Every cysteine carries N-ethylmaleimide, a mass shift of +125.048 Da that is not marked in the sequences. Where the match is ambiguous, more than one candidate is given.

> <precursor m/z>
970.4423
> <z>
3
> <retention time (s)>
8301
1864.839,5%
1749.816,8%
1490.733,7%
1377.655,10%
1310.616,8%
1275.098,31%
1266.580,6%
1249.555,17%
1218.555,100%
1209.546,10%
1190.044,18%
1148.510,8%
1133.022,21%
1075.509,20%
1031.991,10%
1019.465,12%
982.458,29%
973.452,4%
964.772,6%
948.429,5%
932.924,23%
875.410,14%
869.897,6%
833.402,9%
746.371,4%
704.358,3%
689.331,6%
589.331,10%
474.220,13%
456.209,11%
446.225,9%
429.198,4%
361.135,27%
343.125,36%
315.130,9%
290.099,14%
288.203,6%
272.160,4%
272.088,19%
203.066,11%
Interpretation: SDSALGNDSVVDGSDIKTEADEDTAELR
Probability correct: 99%
Other contenders: none close
Precursor mass error: -0.2 ppm
Backbone bonds with an ion: 21 of 27
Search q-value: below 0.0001
Stretches of unproven order: S1-D2, G13-D15, T24-E26, L27-R28
Interpreted peaks: 203.066: b2 | 272.088: b3-H2O | 272.160: internal SAL | 288.203: y2 | 290.099: b3 | 343.125: b4-H2O | 361.135: b4 | 446.225: a5 | 456.209: b5-H2O | 474.220: b5 | 589.331: y5 | 689.331: y12^2 | 704.358: y6 | 833.402: y7 | 875.410: y16^2 | 932.924: y17^2 | 948.429: y8 | 964.772: p-NH3^3 | 973.452: y18-H2O^2 | 982.458: y18^2 | 1019.465: y9 | 1031.991: y19^2 | 1075.509: y20^2 | 1133.022: y21^2 | 1148.510: y10 | 1190.044: y22^2 | 1209.546: y23-H2O^2 | 1218.555: y23^2 | 1249.555: y11 | 1266.580: y24-NH3^2 | 1275.098: y24^2 | 1310.616: y25^2 | 1377.655: y12 | 1490.733: y13 | 1749.816: y16 | 1864.839: y17

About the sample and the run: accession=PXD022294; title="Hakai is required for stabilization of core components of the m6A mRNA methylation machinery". The sample under study is from Drosophila melanogaster. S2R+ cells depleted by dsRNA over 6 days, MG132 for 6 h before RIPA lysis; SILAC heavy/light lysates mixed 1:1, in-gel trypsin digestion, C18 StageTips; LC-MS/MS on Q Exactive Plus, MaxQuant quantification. Recorded for this sample: strain: S2R+; material: cells; genotype: control knockdown (lacZ dsRNA). The protease here was trypsin. Note that the data were acquired on Q Exactive Plus with HCD fragmentation.